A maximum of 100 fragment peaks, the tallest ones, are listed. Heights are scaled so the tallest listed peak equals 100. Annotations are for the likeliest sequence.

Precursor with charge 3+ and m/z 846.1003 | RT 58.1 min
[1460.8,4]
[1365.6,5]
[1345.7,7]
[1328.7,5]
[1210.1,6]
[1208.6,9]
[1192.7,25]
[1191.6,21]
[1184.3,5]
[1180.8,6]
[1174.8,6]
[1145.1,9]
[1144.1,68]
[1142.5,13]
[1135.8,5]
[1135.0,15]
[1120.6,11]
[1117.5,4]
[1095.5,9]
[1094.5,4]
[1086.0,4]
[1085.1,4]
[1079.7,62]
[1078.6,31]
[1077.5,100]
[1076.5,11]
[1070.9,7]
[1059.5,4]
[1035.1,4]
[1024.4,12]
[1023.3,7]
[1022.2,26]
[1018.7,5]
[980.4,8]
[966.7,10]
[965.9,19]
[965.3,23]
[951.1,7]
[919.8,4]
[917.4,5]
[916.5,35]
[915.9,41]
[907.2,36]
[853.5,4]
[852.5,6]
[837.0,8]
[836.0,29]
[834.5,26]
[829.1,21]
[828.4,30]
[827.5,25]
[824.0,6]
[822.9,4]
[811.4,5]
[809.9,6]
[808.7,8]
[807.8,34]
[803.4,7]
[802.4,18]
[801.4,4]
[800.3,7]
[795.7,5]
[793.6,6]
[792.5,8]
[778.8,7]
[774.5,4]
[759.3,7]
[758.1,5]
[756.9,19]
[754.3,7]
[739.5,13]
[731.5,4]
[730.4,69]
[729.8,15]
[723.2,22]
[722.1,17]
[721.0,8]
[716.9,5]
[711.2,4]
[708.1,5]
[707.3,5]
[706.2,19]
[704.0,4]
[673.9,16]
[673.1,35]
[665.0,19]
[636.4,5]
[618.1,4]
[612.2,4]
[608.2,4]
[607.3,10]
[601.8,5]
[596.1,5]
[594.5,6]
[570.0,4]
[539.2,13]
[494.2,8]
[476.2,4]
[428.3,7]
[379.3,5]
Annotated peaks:
ion	m/z
y(10)	1077.5
b(13)++	730.4
y(21)++	1144.1
y(20)++	1079.7
y(17)++	915.9
b(16)++	907.2
b(12)++	673.1
y(22)+++	807.8
y(10) M+1	1078.6
y(16)++	836.0
y(19)++	1022.2
b(22)++	1192.7
y(18)++	965.3
y(7)	723.2
y(11)	1191.6
y(14)++	756.9
y(12)++	665.0
b(6)	706.2
y(21)-H2O++	1135.0
y(5)	539.2
b(21)++	1142.5
b(9)	1024.4
b(20)-H2O++	1076.5
b(5)	607.3
b(10)	1095.5
b(11)	1208.6
b(4)	494.2
y(15)++	792.5
y(9)	980.4
b(12)	1345.7
b(14)++	778.8
y(8)	852.5
y(12)	1328.7
y(6)	636.4
b(6) M+1	707.3
b(19)++	1035.1
y(10)-H2O	1059.5
y(8) M+1	853.5
b(5) M+1	608.2
Leading candidate: DK(+6)EDLVC(cam)SAALHNPQESPATLTK(+6) (prob. 99%)
Mods: a heavy SILAC label on K2, carbamidomethylation on C7 and a heavy SILAC label on K23
Theoretical neutral mass: 2535.2678 Da
Share of listed intensity explained: 62%
Bonds covered: 21 of 22
Protein match: Reticulon-4 (Rtn4, Q99P72)
Residues: 313-335
Organism: Mus musculus
Measured neutral mass: 2535.279 Da
Order not fixed by the main ion series: T20-L21

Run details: The sample derives from Mus musculus. Recorded for this sample: strain: TtT/GF; material: cultured cells; silac mix: vehicle (light) and SB431542 TGFβ receptor I inhibitor (heavy); fraction: fraction 5. The digestion used trypsin. Mass spectrometer used: LTQ Orbitrap. The fragment scans are low resolution (about ±0.5 m/z).